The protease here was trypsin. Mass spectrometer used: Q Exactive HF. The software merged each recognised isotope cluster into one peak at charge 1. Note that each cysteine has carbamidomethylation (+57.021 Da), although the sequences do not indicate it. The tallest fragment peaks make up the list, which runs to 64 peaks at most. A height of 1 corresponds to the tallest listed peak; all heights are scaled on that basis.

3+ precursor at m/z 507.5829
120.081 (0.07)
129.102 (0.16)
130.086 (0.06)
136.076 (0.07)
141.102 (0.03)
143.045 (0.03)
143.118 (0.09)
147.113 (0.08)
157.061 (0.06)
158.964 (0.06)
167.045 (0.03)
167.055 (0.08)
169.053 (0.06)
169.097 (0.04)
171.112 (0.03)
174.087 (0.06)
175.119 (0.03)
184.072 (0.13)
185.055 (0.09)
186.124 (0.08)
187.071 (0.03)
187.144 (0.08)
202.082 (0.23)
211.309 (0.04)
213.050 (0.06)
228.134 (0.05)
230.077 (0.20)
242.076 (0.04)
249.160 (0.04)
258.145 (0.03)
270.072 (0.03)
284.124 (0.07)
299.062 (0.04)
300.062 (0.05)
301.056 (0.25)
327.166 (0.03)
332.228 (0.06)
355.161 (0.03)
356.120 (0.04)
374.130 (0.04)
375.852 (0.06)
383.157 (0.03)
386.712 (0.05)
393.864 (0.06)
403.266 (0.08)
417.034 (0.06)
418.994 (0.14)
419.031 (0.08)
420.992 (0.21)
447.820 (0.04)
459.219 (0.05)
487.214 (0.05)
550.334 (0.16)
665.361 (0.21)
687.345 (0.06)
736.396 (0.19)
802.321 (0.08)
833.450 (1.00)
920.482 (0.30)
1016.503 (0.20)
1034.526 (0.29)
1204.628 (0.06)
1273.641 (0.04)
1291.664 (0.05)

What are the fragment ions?
120.081 is immonium F | 129.102 is y1-H2O | 130.086 is y1-NH3 | 141.102 is internal PA-CO | 143.118 is internal GI-CO | 147.113 is y1 | 169.097 is internal PA | 171.112 is internal GI | 186.124 is internal GK | 187.071 is internal AD | 202.082 is a2 | 213.050 is b2-NH3 | 228.134 is internal IN | 230.077 is b2 | 258.145 is internal SGI | 284.124 is internal PAD | 332.228 is y3 | 356.120 is b4-H2O | 374.130 is b4 | 403.266 is y4 | 459.219 is a5 | 487.214 is b5 | 550.334 is y5 | 665.361 is y6 | 736.396 is y7 | 833.450 is y8 | 920.482 is y9 | 1034.526 is y10 | 1204.628 is y12 | 1273.641 is y13-H2O | 1291.664 is y13

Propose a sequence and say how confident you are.
#1 NDSGINSPADFAGKK (99%)

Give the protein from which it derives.
ABC uptake transporter, substrate-binding protein (NVIE_024150, A0A060HND3), residues 145 to 159.

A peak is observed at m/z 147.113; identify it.
Ion: y1. m/z: 147.113. Corresponds to the last residue (K), charge 1+.